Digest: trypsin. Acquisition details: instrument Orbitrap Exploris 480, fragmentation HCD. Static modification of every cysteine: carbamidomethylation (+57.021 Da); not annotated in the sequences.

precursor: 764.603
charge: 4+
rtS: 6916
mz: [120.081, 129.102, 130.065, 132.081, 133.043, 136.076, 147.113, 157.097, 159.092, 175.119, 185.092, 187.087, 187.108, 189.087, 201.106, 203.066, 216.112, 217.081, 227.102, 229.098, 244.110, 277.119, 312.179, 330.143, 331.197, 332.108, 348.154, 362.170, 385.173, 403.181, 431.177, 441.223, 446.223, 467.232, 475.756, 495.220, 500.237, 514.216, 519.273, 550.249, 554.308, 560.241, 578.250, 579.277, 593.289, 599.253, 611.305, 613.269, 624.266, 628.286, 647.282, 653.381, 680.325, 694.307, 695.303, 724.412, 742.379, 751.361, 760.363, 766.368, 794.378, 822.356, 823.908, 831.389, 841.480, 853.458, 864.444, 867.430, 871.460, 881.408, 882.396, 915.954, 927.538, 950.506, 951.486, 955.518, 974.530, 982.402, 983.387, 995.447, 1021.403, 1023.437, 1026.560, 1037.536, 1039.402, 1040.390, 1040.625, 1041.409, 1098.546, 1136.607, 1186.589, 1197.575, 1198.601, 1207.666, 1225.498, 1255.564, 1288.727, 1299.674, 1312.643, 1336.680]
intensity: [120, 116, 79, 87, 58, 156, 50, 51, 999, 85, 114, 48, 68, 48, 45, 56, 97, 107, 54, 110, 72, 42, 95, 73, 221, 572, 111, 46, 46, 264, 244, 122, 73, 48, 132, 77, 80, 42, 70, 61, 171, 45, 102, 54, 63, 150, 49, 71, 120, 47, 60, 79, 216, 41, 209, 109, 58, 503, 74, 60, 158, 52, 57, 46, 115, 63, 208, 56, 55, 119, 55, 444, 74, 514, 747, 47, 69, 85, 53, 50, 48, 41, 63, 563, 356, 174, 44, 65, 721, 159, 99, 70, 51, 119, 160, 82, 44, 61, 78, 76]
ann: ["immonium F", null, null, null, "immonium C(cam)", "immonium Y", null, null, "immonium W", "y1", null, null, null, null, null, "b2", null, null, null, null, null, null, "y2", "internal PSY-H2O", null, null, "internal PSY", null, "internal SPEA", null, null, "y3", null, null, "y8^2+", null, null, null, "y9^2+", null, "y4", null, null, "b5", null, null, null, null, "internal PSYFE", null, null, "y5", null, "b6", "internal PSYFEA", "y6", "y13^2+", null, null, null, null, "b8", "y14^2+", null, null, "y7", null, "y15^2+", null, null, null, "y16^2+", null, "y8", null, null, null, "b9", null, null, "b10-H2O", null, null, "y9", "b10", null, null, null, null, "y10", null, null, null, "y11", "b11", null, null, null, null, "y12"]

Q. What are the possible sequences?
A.
1. SDTKFDAGCGWPSYFEAVSPEAVIEHR	99%
Probable co-eluting peptide: TDDVFSIASFDPSK, charge 2, m/z 764.86; its peaks: 147.113 y1, 217.081 b2, 331.197 y3, 332.108 b3, 431.177 b4, 446.223 y4, 578.250 b5, 680.325 y6, 751.361 y7, 864.444 y8, 951.486 y9, 1098.546 y10, 1312.643 y12